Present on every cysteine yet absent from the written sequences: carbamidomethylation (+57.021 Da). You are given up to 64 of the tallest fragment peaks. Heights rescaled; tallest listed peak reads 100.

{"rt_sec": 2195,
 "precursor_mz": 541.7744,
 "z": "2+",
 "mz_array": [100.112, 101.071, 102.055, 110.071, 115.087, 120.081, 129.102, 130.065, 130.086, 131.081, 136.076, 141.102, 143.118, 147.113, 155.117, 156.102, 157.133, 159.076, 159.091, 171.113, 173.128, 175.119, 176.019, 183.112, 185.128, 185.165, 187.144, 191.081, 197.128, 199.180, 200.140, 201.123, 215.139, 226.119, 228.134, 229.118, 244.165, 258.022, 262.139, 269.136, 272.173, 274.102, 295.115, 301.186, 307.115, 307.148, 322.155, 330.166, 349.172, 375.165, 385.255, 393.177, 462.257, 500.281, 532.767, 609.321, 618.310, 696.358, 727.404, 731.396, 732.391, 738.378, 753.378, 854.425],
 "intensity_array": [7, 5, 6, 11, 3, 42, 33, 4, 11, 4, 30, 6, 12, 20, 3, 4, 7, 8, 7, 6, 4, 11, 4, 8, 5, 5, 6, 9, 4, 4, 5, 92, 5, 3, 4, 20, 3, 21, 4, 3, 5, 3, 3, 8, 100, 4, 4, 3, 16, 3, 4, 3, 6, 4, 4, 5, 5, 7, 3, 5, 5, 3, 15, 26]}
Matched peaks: 147.113 = y1, 262.139 = y2, 349.172 = y3, 462.257 = y4, 609.321 = y5, 696.358 = y6, 753.378 = y7, 854.425 = y8, 229.118 = b2, 330.166 = b3, 129.102 = y1-H2O, 130.086 = y1-NH3, 201.123 = a2, 532.767 = precursor-H2O^2, 393.177 = int(TGSF), 120.081 = Imm-F
First choice: DLTGSFISDK, 99%
Mods: none
Formula: C47H75N11O18
Monoisotopic mass: 1081.5292 Da
Bond coverage: 8 of 9
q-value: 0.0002

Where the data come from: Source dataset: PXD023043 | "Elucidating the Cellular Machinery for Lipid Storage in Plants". Organism: Nicotiana benthamiana. Leaf lysate GFP-Trap affinity capture, SDS elution, stacking-gel concentration, reduction/alkylation, in-gel trypsin digestion; nanoLC (EASY-nLC 1000, PepMap C18) MS/MS on Q Exactive. Experimental condition: material: leaf GFP affinity capture eluate; extract: GFP-Trap pull-down, in-gel trypsin digest. Enzymatic digestion was performed using trypsin. Spectrometer: Q Exactive.